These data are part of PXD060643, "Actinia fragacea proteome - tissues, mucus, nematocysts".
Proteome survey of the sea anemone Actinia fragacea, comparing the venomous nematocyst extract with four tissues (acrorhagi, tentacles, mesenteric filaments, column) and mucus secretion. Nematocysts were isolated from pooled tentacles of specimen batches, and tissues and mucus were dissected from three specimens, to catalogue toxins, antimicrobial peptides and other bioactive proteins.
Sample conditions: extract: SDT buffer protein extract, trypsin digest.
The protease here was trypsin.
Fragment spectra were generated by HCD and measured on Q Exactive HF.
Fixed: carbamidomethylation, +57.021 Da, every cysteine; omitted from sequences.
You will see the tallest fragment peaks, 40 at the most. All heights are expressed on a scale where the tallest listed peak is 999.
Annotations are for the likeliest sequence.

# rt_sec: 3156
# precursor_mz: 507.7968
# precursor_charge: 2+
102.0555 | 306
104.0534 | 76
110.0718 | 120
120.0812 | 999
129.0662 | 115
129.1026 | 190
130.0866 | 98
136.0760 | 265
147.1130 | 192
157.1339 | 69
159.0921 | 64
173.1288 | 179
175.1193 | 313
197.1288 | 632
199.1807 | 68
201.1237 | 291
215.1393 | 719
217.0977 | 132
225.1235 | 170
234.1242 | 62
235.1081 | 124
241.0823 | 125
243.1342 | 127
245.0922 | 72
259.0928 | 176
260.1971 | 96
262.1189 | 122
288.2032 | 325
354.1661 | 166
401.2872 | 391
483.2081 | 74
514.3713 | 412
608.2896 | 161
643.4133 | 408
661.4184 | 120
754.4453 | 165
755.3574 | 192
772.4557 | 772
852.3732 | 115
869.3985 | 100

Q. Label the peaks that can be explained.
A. 175.1193 -> y1, 288.2032 -> y2, 401.2872 -> y3, 514.3713 -> y4, 643.4133 -> y5, 772.4557 -> y6, 243.1342 -> b2, 754.4453 -> y6-H2O, 225.1235 -> b2-H2O, 354.1661 -> b3-H2O, 483.2081 -> b4-H2O, 102.0555 -> a1, 215.1393 -> a2, 241.0823 -> int(EE-H2O), 259.0928 -> int(EE)

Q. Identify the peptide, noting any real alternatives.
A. EIEELLLR, high, 99%

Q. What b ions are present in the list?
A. b2.

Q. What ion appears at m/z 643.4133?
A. m/z 643.4133 is y5: the last 5 residues (ELLLR), charge 1+.